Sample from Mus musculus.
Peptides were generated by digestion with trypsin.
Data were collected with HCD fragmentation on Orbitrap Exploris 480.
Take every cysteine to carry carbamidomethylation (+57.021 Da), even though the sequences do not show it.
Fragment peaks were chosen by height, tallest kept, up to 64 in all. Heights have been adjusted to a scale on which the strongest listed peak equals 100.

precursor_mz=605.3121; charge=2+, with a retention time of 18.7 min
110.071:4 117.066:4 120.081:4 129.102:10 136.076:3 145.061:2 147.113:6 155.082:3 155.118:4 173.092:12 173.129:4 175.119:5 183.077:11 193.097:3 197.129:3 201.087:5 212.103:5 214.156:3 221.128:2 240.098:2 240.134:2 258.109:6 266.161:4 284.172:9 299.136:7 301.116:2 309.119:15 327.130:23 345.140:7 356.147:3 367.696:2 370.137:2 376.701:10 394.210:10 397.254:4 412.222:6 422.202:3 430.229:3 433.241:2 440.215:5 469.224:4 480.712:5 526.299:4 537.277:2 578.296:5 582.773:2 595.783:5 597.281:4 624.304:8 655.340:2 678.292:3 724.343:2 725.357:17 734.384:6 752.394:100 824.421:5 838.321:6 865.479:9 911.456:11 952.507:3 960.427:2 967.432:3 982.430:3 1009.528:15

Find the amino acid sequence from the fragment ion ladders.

Precursor (2+) at m/z 605.3121: neutral mass 1208.610 Da.

y ladder from the C-terminus, baseline water + proton = 19.018:
y1 147.113: +128.095 = K
y2 284.172: +137.059 = H
y3 397.254: +113.082 = L/I
y4 526.299: +129.045 = E
y5 655.340: +129.041 = E
y6 752.394: +97.054 = P
y7 865.479: +113.085 = L/I
y8 952.507: +87.028 = S
y9 1009.528: +57.021 = G
Step from the last y ion to MH+: 200.09 = possibly A + E

b series, N-terminal residue first, counted from a proton (1.007):
b2 201.087: +200.080 = possibly A + E
b3 258.109: +57.022 = G
b4 345.140: +87.031 = S

Sequence with mass gaps: (200.080 Da)GSLPEELHK. Each L may be isoleucine.

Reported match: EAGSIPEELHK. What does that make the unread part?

Gap 200.080 -> EA (200.080)
Its calculated mass is 1208.604 Da, and the precursor gives 1208.610.

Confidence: firm
Annotated peaks: 110.07 is immonium H, 117.07 is int GS-CO, 129.10 is y1-H2O, 145.06 is int GS, 147.11 is y1, 173.09 is a2, 183.08 is b2-H2O, 201.09 is b2, 240.10 is b3-H2O, 258.11 is b3, 266.16 is y2-H2O, 284.17 is y2, 327.13 is b4-H2O, 345.14 is b4, 356.15 is int PEE, 367.70 is y6-H2O^2+, 376.70 is y6^2+, 397.25 is y3, 433.24 is y7^2+, 440.22 is b5-H2O, 526.30 is y4, 655.34 is y5, 734.38 is y6-H2O, 752.39 is y6, 865.48 is y7, 952.51 is y8, 1009.53 is y9
Further peaks fit a co-eluting peptide: DGQSVTSFSQR (2+, m/z 606.29): 175.12 is y1, 301.12 is b3, 537.28 is y4, 725.36 is y6, 824.42 is y7, 911.46 is y8